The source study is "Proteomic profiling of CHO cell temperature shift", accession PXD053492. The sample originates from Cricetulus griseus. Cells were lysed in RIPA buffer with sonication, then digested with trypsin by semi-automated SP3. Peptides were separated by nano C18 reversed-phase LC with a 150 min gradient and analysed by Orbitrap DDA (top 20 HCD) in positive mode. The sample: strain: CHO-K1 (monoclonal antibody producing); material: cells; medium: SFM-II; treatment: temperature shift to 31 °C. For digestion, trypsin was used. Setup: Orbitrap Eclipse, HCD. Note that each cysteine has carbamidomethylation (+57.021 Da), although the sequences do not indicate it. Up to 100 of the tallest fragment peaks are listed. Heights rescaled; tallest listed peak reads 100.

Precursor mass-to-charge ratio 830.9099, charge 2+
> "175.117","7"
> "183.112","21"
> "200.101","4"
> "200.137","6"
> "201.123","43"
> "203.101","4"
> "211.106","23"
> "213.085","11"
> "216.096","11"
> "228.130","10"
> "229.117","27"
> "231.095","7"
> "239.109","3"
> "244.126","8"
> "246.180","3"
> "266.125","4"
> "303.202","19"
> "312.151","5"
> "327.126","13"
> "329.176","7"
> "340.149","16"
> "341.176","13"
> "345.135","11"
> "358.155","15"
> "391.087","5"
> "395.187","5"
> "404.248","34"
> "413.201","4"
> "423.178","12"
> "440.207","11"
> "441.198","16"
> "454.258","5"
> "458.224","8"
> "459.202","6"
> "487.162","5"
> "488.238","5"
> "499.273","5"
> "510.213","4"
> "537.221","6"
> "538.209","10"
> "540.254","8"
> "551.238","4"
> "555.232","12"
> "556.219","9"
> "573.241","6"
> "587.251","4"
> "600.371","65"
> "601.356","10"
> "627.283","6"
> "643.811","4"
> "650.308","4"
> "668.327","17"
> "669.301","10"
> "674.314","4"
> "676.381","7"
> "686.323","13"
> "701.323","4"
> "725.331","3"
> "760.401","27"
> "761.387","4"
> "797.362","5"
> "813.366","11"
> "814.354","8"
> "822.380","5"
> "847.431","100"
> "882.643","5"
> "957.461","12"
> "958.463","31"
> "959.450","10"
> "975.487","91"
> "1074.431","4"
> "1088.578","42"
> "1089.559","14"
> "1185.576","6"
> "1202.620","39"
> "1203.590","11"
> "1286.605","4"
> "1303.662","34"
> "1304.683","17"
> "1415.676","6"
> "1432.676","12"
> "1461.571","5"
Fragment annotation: y8+ at 847.431; y9+ at 975.487; y6+ at 600.371; a2+ at 201.123; y10+ at 1088.578; y11+ at 1202.620; y12+ at 1303.662; y4+ at 404.248; y9-NH3+ at 958.463; b2+ at 229.117; y7+ at 760.401; b2-H2O+ at 211.106; y3+ at 303.202; b6-H2O+ at 668.327; b3-H2O+ at 340.149; b4-H2O+ at 441.198; b3+ at 358.155; b6+ at 686.323; b5-H2O+ at 555.232; y13+ at 1432.676; y9-H2O+ at 957.461; int. TN at 216.096; int. ET-H2O at 213.085; b6-NH3+ at 669.301; b5-NH3+ at 556.219; int. ETNL at 458.224; int. ET at 231.095; b5+ at 573.241; y11-NH3+ at 1185.576; b4+ at 459.202; y13-NH3+ at 1415.676; b7-NH3+ at 797.362; y9++ at 488.238; y12-NH3++ at 643.811; int. ET-CO at 203.101; y2+ at 246.180
Best hit: EVETNLQSCPVTGVK (99%)
Chemical formula: C69H117N19O26S; Calculated mass: 1659.8138 Da; Precursor error: -5.1 ppm; Bonds covered: 11 of 14; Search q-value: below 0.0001